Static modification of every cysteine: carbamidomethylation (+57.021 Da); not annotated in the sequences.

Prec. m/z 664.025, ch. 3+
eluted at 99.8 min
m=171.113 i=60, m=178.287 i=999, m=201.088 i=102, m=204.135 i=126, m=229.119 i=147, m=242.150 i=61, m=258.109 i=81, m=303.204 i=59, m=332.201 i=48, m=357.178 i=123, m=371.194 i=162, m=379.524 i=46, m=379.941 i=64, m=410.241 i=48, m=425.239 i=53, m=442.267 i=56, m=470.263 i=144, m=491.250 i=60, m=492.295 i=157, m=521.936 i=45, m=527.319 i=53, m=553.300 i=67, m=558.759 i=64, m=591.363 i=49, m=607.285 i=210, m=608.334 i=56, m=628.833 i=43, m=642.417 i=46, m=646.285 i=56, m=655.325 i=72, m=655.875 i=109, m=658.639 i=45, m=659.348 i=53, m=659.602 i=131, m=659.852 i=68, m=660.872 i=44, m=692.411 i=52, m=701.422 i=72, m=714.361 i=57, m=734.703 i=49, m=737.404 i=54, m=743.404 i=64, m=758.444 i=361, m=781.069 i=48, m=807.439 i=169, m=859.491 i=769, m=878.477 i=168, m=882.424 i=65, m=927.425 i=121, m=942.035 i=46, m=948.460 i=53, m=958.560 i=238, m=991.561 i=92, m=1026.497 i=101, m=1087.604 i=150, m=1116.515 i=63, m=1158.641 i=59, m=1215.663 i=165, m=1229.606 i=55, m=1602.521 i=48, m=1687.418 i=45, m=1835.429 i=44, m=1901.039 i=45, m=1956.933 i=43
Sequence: IDVADVGETVLADTVGFIR
Estimated confidence: fairly high, 90%
Mods: none | Chemical formula: C88H144N22O30 | Theoretical neutral mass: 1989.0419 Da | Explained intensity: 13% | Backbone bonds with an ion: 7 of 18 | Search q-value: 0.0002 | Source protein: GTPase HflX (hflX, P25519) | Species: Escherichia coli | Observed mass: 1989.053 Da | Stretches of unproven order: I1-D2, V3-V10, G16-R19
Peak annotations: 492.295 is y4, 591.363 is y5, 692.411 is y6, 807.439 is y7, 878.477 is y8, 991.561 is y9, 229.119 is b2, 882.424 is b9-H2O

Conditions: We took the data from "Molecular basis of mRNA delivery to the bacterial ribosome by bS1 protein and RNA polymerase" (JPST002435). Organism of origin: Escherichia coli. Proteolysis: trypsin. MS/MS on Orbitrap Fusion Lumos, fragmentation by HCD.